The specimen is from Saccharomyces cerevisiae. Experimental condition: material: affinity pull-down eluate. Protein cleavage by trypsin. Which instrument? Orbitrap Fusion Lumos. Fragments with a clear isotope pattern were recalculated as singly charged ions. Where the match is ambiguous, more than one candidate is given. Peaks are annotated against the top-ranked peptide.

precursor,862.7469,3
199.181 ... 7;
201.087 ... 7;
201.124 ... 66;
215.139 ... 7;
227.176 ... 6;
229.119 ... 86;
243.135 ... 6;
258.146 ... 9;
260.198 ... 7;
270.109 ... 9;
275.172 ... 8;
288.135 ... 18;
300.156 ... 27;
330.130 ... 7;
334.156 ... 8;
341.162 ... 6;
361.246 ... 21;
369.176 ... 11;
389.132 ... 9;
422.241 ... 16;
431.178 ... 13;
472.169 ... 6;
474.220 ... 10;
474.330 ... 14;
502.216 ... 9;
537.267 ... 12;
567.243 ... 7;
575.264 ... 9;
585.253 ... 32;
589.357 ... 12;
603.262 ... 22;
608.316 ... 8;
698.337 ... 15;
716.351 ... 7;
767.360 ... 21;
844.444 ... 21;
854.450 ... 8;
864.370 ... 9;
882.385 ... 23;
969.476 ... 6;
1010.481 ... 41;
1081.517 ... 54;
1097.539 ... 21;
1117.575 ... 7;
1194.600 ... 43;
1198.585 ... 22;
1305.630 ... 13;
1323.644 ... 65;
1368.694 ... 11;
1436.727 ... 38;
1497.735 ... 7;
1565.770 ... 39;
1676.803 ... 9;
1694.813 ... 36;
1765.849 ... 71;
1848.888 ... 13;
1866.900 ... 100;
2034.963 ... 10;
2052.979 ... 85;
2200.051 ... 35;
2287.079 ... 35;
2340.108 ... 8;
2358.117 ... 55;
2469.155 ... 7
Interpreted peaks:
  275.17 y2
  422.24 y3
  537.27 y4
  767.36 y6
  882.39 y7
  1010.48 y8
  1081.52 y9
  1194.60 y10
  1323.64 y11
  1436.73 y12
  1565.77 y13
  1694.81 y14
  1765.85 y15
  1866.90 y16
  2052.98 y17
  2200.05 y18
  2287.08 y19
  2358.12 y20
  229.12 b2
  300.16 b3
  258.15 y2-NH3
  864.37 y7-H2O
  1305.63 y11-H2O
  1676.80 y14-H2O
  1848.89 y16-H2O
  2034.96 y17-H2O
  2340.11 y20-H2O
  2469.16 y21-H2O
  369.18 b4-H2O
  201.12 a2
  201.09 int. EA
  215.14 int. EI-CO
  243.14 int. EI
  288.14 int. WT
  330.13 int. AEE
  334.16 int. FW
  431.18 int. TAEE
  474.22 int. KDTE
Shortlist:
- VEASFWTAEEIELAKDTEDFQK (confidence 99%)
Modified residues: none; Elemental formula: C116H172N26O41; Theoretical neutral mass: 2585.2173 Da; Backbone bonds with an ion: 18 of 21; Protein match: Ribonucleoside-diphosphate reductase small chain 2 (RNR4, P49723); Location: 52-73; Order not fixed by the main ion series: V1-E2, T17-E18, Q21-K22